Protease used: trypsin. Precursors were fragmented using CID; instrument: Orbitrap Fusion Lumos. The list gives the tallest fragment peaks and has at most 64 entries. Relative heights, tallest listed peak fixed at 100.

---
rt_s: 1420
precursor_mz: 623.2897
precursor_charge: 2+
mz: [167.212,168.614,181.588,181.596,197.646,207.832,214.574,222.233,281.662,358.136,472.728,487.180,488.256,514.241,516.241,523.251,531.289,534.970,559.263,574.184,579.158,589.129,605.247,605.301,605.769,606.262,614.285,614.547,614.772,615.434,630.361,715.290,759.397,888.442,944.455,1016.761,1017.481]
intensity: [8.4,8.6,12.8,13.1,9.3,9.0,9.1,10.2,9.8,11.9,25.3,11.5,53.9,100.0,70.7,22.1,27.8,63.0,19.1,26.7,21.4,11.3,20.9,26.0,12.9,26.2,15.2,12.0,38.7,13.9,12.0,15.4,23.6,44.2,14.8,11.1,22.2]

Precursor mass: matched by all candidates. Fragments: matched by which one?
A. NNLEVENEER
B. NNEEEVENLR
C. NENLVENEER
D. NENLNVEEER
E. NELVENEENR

NNEEEVENLR (B). Matches among the b and y ions: 1 for A, 8 for B, 2 for C, 2 for D and 0 for E.

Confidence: 0.99
Peak labels: 531.29 y(4)+ | 630.36 y(5)+ | 759.40 y(6)+ | 888.44 y(7)+ | 1017.48 y(8)+ | 358.14 b(3)+ | 487.18 b(4)+ | 715.29 b(6)+ | 614.29 precursor-H2O++ | 614.77 precursor-NH3++